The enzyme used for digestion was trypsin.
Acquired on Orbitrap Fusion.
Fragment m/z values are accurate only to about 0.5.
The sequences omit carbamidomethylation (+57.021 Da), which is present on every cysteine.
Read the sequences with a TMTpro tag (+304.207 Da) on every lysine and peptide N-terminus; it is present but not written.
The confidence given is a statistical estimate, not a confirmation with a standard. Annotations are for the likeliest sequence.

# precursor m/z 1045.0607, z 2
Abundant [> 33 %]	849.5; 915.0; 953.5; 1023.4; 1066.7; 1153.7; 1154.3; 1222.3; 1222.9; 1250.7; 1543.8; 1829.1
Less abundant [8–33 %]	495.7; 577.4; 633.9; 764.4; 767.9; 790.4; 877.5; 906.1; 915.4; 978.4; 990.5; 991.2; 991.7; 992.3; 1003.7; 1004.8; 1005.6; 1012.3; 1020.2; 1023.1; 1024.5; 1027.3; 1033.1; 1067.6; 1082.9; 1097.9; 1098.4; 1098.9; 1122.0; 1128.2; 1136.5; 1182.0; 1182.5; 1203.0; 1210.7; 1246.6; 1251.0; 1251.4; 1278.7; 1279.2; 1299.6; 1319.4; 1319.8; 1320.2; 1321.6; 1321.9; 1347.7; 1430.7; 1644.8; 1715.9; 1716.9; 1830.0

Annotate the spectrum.
y10	1023.4
y11 +L	1136.5
y12 +Y	1299.6
b5	790.4
b6 +Y	953.5
b7 +L	1066.7
b9 +GS	1210.7
b11 +GY	1430.7
b12 +L	1543.8
b13 +T	1644.8
b14 +A	1715.9
b15 +I	1829.1
y10 isotope	1024.5
b7 isotope	1067.6
b14 isotope	1716.9
b15 isotope	1830.0

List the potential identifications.
IDSGLYLGSGYLTAIQN
Posterior probability: 99%

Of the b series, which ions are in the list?
b5, b6, b7, b9, b11, b12, b13, b14 and b15.

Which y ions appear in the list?
y10, y11 and y12.